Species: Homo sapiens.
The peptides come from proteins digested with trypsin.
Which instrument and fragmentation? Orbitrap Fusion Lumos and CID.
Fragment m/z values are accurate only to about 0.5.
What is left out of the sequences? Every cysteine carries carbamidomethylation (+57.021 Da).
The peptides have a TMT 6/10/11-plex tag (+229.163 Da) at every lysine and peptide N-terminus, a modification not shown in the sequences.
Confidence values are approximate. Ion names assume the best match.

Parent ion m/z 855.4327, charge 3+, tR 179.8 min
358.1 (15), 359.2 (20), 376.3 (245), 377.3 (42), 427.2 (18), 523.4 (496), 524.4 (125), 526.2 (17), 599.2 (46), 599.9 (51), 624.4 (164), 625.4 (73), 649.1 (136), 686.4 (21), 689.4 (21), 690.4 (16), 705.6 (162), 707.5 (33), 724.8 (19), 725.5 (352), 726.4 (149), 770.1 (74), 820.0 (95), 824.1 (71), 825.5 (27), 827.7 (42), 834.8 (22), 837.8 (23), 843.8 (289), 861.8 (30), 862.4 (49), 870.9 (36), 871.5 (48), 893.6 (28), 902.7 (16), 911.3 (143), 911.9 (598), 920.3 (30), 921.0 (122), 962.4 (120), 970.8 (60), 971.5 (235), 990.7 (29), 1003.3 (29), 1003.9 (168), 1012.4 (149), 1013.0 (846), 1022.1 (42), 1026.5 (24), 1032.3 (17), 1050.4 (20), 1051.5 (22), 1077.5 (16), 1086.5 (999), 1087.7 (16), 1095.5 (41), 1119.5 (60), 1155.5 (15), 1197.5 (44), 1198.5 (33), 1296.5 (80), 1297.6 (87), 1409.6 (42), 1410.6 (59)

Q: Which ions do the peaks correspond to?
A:
376.3 → y1
377.3 → y1 13C
523.4 → y2
524.4 → y2 13C
624.4 → y3
625.4 → y3 13C
649.1 → b9++
686.4 → b4
705.6 → b10++
707.5 → y4-H2O
725.5 → y4
726.4 → y4 13C
770.1 → b11++
870.9 → b13++
893.6 → y6-H2O
911.3 → y6 or b14-H2O++
962.4 → b15-H2O++ or b15-NH3++
1012.4 → b16-H2O++
1026.5 → y7
1050.4 → b7
1086.5 → b17-H2O++
1197.5 → b8
1198.5 → b8 13C
1296.5 → b9
1409.6 → b10

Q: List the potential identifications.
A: EPDDYSNFVIEDSVTTFK, confident

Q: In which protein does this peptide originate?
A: Ras GTPase-activating protein 2 (RASA2, Q15283), residues 792 to 809.

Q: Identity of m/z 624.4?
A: m/z 624.4 is y3: the last 3 residues (TFK), charge 1+.

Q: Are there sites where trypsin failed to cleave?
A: The peptide contains none.

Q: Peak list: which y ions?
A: y1, y2, y3, y4 and y7.